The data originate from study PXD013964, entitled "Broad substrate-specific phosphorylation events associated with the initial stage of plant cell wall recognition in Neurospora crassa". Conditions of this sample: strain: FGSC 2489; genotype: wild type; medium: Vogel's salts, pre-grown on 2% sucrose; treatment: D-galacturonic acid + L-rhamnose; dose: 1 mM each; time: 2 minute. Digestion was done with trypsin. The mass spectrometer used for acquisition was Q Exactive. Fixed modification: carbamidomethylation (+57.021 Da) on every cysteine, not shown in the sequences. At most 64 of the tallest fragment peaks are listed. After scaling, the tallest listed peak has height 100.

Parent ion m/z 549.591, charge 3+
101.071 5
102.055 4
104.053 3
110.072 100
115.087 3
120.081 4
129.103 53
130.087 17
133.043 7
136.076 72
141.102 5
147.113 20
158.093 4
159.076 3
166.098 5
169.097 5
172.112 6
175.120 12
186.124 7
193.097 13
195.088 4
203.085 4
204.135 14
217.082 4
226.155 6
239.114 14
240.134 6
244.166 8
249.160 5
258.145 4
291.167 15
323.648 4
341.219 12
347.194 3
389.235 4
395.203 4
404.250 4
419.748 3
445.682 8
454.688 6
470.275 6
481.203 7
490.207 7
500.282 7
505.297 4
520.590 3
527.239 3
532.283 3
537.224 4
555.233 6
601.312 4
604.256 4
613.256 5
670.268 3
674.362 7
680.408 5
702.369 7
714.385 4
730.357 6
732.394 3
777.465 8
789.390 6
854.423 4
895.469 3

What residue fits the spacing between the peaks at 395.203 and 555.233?
Spacing 160.030 -> cysteine (C) with carbamidomethylation, residue mass 160.031.

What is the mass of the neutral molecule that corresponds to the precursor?
1645.751 Da, the result of (m/z minus 1.00728) times 3.

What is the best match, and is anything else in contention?
HTGVCHTDAYTLSGK
Match confidence: 0.99

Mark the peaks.
110.072: immonium H; 129.103: y1-H2O; 130.087: y1-NH3; 133.043: immonium C(cam); 136.076: immonium Y; 147.113: y1; 159.076: internal TG; 186.124: y2-H2O; 204.135: y2; 217.082: internal TD; 239.114: b2; 240.134: internal TGV-H2O; 258.145: internal TGV; 291.167: y3; 395.203: b4; 404.250: y4; 445.682: b8-H2O^2; 454.688: b8^2; 481.203: b9-H2O^2; 490.207: b9^2; 505.297: y5; 527.239: a5; 537.224: b5-H2O; 555.233: b5; 613.256: b11-H2O^2; 854.423: y8

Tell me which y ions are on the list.
y1, y2, y3, y4, y5 and y8.